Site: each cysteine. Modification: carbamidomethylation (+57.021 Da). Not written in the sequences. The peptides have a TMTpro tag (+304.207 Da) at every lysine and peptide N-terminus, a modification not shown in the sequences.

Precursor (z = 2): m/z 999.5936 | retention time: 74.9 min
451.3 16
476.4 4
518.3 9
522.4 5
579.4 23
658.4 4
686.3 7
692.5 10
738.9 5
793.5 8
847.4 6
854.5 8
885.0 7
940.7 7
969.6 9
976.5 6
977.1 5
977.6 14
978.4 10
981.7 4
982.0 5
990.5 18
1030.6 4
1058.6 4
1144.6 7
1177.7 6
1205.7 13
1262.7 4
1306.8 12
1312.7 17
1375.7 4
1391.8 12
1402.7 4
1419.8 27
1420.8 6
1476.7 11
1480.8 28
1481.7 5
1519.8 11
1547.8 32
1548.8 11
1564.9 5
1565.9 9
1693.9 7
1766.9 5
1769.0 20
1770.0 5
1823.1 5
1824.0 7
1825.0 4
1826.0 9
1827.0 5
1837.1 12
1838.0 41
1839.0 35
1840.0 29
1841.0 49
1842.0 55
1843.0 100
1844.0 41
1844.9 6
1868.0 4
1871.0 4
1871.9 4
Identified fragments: y1 = 451.3 | b2 = 518.3 | y2 = 522.4 | y3 = 579.4 | a4 = 658.4 | b4 = 686.3 | y4 or y11 2+ = 692.5 | b12 2+ = 738.9 | y5 = 793.5 | b6 = 854.5 | y6 = 940.7 | precursor-H2O 2+ = 990.5 | a8 = 1030.6 | b8 = 1058.6 | y8 = 1144.6 | a9 = 1177.7 | b9 = 1205.7 | b10 = 1306.8 | y10 = 1312.7 | a11 = 1391.8 | b11-NH3 = 1402.7 | b11 = 1419.8 | b11 13C = 1420.8 | b12 = 1476.7 | y12 = 1480.8 | y12 13C = 1481.7 | a13 = 1519.8 | b13 = 1547.8 | b13 13C = 1548.8
Possible sequences:
* GRPAPAGFFTLGAK [99%]
Elemental formula: C81[13C]14H150N20[15N]4O22; Precursor mass error: +0.9 ppm; Bond coverage: 9 of 13; Protein match: Peptidase S8/S53 domain-containing protein (KY5_5080, A0A291QEW0); Residues: 555-568; Taxon: Streptomyces formicae; Stretches of unproven order: G1-R2, P3-A4, P5-A6, G7-F8

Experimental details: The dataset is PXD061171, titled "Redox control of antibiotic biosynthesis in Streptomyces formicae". Sample source (organism): Streptomyces formicae. Experimental condition: material: whole-cell biomass; medium: SFM agar; time: 5 days growth. The digesting enzyme was trypsin. Which instrument and fragmentation? Orbitrap Eclipse and CID. Fragment tolerance: 0.5 m/z.